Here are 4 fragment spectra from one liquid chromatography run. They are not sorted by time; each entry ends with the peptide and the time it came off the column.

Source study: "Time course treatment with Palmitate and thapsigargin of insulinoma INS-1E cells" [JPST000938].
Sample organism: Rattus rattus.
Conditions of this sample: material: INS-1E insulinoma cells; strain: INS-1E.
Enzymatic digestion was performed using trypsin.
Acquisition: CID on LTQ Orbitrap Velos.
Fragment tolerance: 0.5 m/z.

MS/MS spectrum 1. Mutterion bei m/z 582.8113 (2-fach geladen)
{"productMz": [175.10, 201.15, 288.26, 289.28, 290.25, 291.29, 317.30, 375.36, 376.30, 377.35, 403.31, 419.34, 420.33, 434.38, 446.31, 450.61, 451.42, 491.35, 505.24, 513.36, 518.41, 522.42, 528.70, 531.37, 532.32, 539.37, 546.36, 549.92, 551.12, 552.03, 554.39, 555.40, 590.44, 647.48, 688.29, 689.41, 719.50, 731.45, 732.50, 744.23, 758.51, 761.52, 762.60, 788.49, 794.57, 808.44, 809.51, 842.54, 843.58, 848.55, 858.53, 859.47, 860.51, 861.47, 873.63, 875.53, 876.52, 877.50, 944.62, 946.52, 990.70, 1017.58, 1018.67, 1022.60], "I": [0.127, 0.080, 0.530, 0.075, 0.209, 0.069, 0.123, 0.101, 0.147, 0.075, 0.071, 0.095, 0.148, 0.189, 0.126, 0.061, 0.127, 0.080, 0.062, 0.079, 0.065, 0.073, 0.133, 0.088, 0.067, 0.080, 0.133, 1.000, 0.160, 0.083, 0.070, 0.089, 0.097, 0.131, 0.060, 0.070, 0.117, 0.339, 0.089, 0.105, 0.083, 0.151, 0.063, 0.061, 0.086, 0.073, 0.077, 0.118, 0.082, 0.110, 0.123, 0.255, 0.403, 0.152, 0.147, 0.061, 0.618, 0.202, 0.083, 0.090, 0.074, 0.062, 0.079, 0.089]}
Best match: [iTRAQ8plex]-EGVEEAAR
Confidence: 99%
Peaks accounted for: 288.26 y5^2, 731.45 y7, 434.38 b1, 175.10 y1, 446.31 y4, 317.30 y3, 719.50 b4, 848.55 b5, 590.44 b3, 732.50 y7 13C, 491.35 b2, 990.70 b7
Elution time: 17.2 minutes

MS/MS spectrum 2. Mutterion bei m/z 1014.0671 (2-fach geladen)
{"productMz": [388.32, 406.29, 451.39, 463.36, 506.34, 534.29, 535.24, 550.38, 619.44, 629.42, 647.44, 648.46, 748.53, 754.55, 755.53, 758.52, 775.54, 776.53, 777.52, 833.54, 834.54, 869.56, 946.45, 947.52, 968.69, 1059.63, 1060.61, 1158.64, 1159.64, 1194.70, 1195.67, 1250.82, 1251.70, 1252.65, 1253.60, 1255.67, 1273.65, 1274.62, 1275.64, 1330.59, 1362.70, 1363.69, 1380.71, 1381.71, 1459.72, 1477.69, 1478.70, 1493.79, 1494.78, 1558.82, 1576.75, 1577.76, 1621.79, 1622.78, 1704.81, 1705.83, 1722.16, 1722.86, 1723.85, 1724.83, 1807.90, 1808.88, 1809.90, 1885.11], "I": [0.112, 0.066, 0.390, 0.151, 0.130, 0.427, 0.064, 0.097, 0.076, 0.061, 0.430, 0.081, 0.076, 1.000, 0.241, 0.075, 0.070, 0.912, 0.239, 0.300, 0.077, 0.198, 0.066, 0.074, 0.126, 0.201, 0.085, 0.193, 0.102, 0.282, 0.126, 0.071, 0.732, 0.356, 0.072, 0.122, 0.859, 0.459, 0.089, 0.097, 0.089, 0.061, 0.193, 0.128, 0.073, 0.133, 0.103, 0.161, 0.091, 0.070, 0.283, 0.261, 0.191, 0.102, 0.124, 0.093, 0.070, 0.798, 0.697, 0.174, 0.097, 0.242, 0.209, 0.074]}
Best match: [iTRAQ8plex]-TGALEGPEVDGFVK[iTRAQ8plex]
Confidence: 99%
Peaks accounted for: 754.55 y4, 776.53 b5, 1273.65 b10, 1251.70 y9, 1274.62 b10 13C, 647.44 b4, 534.29 b3, 451.39 y1, 1252.65 y9 13C, 833.54 b6, 1576.75 b13, 1194.70 y8, 1577.76 b13 13C, 755.53 y4 13C, 777.52 b5 13C, 1059.63 b8, 869.56 y5, 1380.71 y10, 1158.64 b9, 1621.79 y13, 1493.79 y11, 463.36 b2, 1477.69 b12, 506.34 a3, 1381.71 y10 13C, 1195.67 y8 13C, 968.69 y6, 1255.67 b10-H2O, 1478.70 b12 13C, 1622.78 y13 13C, 1159.64 b9 13C, 1330.59 b11, 550.38 y2, 1494.78 y11 13C, 1362.70 y10-H2O, 1060.61 b8 13C, 648.46 b4 13C, 834.54 b6 13C, 619.44 a4, 748.53 a5, 758.52 b5-H2O, 1459.72 b12-H2O, 1558.82 b13-H2O, 406.29 b1, 535.24 b3 13C, 629.42 b4-H2O
Elution time: 48.6 minutes

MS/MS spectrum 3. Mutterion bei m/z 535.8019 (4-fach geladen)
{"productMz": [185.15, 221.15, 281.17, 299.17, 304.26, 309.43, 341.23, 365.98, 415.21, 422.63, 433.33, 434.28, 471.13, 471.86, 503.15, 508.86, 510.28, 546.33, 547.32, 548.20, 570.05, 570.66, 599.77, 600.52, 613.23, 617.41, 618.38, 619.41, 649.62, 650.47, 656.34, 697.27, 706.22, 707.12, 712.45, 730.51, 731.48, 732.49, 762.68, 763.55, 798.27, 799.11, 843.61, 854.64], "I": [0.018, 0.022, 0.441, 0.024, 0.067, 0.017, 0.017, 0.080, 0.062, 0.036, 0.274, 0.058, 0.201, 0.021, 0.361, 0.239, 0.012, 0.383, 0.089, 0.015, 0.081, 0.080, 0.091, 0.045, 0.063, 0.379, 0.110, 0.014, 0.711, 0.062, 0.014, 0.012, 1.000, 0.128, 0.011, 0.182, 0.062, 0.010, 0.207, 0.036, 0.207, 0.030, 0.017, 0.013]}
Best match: [iTRAQ8plex]-EVPRAPEDVILALEER
Confidence: 99%
Peaks accounted for: 706.22 b10^2, 649.62 b9^2, 546.33 y4, 617.41 y5, 433.33 y3, 798.27 b12^2, 762.68 b11^2, 730.51 y6, 618.38 y5 13C, 599.77 b8^2, 547.32 y4 13C, 570.05 y15^3, 365.98 y6^2, 304.26 y2, 415.21 y3-H2O, 731.48 y6 13C, 471.86 y8^2, 843.61 y7
Elution time: 56.9 minutes

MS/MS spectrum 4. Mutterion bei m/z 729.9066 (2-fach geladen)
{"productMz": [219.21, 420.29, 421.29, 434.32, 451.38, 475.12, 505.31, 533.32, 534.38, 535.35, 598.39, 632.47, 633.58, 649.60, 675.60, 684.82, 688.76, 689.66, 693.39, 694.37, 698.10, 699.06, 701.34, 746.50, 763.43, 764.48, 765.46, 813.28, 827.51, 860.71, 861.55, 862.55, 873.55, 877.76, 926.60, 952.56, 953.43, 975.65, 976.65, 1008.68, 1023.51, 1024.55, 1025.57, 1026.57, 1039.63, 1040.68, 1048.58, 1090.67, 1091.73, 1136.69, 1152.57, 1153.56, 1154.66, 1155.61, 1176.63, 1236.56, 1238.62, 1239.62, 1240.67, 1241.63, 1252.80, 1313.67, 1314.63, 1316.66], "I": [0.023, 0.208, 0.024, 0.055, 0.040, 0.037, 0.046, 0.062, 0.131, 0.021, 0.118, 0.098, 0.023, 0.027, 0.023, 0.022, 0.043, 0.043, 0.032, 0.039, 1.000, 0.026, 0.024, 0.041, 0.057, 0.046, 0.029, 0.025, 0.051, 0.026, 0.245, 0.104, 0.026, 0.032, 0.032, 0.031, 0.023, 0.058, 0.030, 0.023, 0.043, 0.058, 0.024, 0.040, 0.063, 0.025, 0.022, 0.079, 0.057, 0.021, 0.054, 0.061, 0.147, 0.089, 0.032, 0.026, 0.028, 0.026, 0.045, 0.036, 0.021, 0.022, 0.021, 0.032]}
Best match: [iTRAQ8plex]-DLVNDM[Oxidation]K[iTRAQ8plex]
Confidence: 99%
Peaks accounted for: 861.55 b5, 420.29 b1, 598.39 y2, 862.55 b5 13C, 632.47 b3, 1039.63 y6, 533.32 b2, 434.32 y1-NH3, 827.51 y4, 505.31 a2, 746.50 b4, 451.38 y1, 926.60 y5, 1040.68 y6 13C, 421.29 b1 13C, 633.58 b3 13C, 1008.68 b6
Elution time: 27.5 minutes